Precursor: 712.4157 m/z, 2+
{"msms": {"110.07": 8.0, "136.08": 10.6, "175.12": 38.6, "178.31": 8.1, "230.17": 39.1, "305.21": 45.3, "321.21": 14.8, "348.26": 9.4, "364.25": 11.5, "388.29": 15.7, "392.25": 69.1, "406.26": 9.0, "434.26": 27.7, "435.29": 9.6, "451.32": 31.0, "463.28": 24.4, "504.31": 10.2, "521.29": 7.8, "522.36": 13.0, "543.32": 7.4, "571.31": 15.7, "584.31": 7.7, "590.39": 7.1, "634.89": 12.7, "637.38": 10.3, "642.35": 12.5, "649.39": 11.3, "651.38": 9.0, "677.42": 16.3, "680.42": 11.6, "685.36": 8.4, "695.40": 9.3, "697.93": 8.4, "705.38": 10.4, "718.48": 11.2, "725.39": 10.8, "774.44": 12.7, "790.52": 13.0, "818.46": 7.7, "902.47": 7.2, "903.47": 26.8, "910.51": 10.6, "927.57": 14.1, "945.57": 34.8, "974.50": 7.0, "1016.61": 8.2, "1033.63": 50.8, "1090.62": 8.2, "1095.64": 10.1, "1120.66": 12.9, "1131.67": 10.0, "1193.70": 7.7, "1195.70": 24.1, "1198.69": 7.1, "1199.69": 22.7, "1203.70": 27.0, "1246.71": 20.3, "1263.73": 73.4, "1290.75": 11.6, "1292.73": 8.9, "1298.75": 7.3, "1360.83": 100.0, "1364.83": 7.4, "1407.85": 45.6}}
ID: (+304.21)-EHAM(+15.99)LAK(+304.21) (confidence 90%)
Mass error: +1.3 ppm
Intensity explained: 18%
Bond coverage: 5 of 6
Residues the ladder does not order: M4-L5
Ion assignments: 110.07 imm H, 305.21 intact tag, 406.26 a1+, 434.26 b1+, 451.32 y1+, 522.36 y2+, 543.32 a2+, 571.31 b2+, 642.35 b3+, 680.42 precursor-CH4SO++, 718.48 y4-CH4SO+, 725.39 b4-CH4SO+, 902.47 b5+

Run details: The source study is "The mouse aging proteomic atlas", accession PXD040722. Taxonomy: Mus musculus. Protease used: trypsin. The spectra were recorded on Orbitrap Fusion Lumos.